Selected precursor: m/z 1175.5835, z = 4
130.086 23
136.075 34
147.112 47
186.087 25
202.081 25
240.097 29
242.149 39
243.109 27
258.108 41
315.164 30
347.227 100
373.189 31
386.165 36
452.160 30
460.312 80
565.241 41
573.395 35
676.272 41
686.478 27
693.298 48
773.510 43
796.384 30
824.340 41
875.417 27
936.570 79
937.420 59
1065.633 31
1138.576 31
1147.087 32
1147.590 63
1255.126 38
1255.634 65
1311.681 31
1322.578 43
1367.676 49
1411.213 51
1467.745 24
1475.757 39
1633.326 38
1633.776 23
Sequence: YCGQLQMIQEQISNLEAQITDVRQEIECQNQEYSLLLSIK
Probability: 0.90
Mods: none | Precursor mass error: +1.5 ppm | Bond coverage: 19 of 39 | From protein: Keratin, type I cytoskeletal 9 (KRT9, P35527) | Order not fixed by the main ion series: Y1-Q4, Q9-Q11, I12-L15, A17-Q18, T20-D21, V22-Q31, S38-I39
Fragment assignments: {"147.112": "y1", "347.227": "y3", "460.312": "y4", "573.395": "y5", "686.478": "y6", "773.510": "y7", "936.570": "y8", "1065.633": "y9", "1147.087": "y19++", "1255.126": "y21++", "1311.681": "y22++", "1411.213": "y24++", "1475.757": "y25++", "452.160": "b4", "565.241": "b5", "693.298": "b6", "824.340": "b7", "937.420": "b8", "1322.578": "b11", "130.086": "y1-NH3", "1138.576": "y19-NH3++", "676.272": "b6-NH3", "186.087": "int GQ", "202.081": "int SN", "240.097": "int QE-H2O", "242.149": "int QL", "243.109": "int QN", "258.108": "int QE", "315.164": "int ISN", "373.189": "int LQM", "386.165": "int QEQ", "136.075": "Y immonium", "1147.590": "y19++ isotope", "1255.634": "y21++ isotope"}

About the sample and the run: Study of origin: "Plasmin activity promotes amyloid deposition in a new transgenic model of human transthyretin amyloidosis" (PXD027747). The specimen is from Mus musculus. Cleaved with trypsin. Acquisition details: instrument Q Exactive, fragmentation HCD.